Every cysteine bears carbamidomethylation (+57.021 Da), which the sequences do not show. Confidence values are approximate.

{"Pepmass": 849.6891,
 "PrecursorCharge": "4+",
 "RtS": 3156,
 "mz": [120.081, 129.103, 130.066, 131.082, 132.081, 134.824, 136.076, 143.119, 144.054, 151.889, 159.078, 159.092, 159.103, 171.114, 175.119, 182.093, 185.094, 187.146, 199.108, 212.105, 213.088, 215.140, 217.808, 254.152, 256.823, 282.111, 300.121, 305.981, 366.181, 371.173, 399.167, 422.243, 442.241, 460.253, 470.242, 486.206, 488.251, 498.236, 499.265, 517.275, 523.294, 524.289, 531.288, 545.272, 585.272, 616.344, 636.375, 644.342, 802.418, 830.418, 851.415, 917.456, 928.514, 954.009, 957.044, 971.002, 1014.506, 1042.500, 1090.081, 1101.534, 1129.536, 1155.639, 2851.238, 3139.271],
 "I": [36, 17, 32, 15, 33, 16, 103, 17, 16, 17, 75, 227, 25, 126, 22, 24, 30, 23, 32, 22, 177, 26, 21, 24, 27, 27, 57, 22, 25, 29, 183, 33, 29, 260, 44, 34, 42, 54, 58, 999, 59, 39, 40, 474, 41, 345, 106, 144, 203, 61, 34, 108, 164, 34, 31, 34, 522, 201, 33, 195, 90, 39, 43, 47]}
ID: (+42.01)-TPPNLLSTLQYPRPSSGTLASASPDWVGPSTR (prob. 90%)
Mods: acetylation on the N-terminus | Precursor mass error: +3.4 ppm | From protein: Disabled homolog 2-interacting protein (DAB2IP, Q5VWQ8) | Residues: 935-966 | Observed mass: 3394.727 Da | Order taken from the database: T1-A22, P29-T31
Peak assignments:
y1: 175.119
y4: 460.253
y5: 517.275
y6: 616.344
y7: 802.418
y8: 917.456
y9: 1014.506
y10: 1101.534
y4-H2O: 442.241
y5-H2O: 499.265
GT-CO internal: 131.082
GT internal: 159.078
PS internal: 185.094
TL-CO internal: 187.146
PN internal: 212.105
PD internal: 213.088
TL internal: 215.140
VGP internal: 254.152
SPD-H2O internal: 282.111
SPD internal: 300.121
PDW internal: 399.167
PPNL internal: 422.243
PDWV internal: 498.236
Imm-Y: 136.076
Imm-W: 159.092

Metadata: The sample analysed here came from Homo sapiens. The sample was digested using trypsin. Fragmentation type: HCD.